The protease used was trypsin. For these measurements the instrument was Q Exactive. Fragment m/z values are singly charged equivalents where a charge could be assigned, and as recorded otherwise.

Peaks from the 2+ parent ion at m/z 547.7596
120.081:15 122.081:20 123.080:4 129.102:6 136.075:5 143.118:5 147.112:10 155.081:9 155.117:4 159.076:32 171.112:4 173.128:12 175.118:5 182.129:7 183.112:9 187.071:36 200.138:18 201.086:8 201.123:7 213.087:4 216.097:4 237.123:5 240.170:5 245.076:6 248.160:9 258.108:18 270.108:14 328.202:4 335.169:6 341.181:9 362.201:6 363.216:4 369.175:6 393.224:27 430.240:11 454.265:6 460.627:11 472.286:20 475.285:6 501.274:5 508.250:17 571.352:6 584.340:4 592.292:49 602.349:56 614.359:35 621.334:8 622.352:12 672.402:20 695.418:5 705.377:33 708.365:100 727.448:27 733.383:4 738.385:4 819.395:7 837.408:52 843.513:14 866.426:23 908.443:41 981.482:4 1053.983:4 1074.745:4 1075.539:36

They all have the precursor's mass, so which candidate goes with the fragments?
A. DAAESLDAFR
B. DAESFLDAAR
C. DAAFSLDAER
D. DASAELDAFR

Candidate A.

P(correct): 99%
Marked peaks: immonium F 120.08, a2 159.08, y1 175.12, b2 187.07, b3 258.11, y3 393.22, y4 508.25, y5 621.33, y6 708.37, y7-H2O 819.40, y7 837.41, y8 908.44